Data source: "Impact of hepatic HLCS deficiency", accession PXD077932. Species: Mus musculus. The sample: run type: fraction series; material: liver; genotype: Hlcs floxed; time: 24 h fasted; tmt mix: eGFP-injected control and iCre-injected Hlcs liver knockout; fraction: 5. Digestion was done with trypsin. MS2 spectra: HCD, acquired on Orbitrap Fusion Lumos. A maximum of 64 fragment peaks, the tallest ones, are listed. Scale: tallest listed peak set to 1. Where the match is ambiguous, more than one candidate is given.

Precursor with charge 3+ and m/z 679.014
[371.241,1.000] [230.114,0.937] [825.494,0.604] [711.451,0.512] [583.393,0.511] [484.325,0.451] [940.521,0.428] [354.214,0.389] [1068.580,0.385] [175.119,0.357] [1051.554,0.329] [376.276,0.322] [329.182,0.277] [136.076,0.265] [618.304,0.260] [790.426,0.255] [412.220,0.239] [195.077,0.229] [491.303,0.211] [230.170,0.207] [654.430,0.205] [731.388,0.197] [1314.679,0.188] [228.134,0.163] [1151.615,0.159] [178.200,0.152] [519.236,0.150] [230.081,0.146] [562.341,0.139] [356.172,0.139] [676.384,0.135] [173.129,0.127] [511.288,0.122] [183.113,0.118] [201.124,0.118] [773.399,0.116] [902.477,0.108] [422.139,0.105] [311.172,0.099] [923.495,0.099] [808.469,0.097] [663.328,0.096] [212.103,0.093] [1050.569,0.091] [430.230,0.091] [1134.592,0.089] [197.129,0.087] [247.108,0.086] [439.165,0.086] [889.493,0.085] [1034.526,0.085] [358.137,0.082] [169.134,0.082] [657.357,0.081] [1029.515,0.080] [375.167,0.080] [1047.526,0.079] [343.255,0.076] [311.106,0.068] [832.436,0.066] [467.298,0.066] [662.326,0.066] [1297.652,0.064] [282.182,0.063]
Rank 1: TQVTVQYM[Oxidation]QDNGAVIPVR
Estimated confidence: confident, 99%
Modified residues: oxidation on M8; Monoisotopic mass: 2034.0204 Da; Share of listed intensity explained: 70%; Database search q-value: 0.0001; Protein: S-adenosylmethionine synthase isoform type-1 (Mat1a, Q91X83); Residues: 183-200; Organism: Mus musculus
Assigned peaks: 136.076 [immonium Y], 169.134 [PV-CO internal], 173.129 [VT-CO internal], 175.119 [y1], 183.113 [VT-H2O internal], 197.129 [PV internal], 201.124 [VT internal], 212.103 [b2-H2O], 228.134 [QV internal], 230.114 [b2], 311.106 [YM[Oxidation] internal], 311.172 [b3-H2O], 329.182 [b3], 354.214 [y3-NH3], 358.137 [QDN internal], 371.241 [y3], 412.220 [b4-H2O], 430.230 [b4], 439.165 [QYM[Oxidation] internal], 467.298 [y4-NH3], 484.325 [y4], 511.288 [b5-H2O], 583.393 [y5], 654.430 [y6], 657.357 [b6], 711.451 [y7], 808.469 [y8-NH3], 825.494 [y8], 923.495 [y9-NH3], 940.521 [y9], 1050.569 [y10-H2O], 1051.554 [y10-NH3], 1068.580 [y10], 1151.615 [y11-CH4SO], 1314.679 [y12-CH4SO]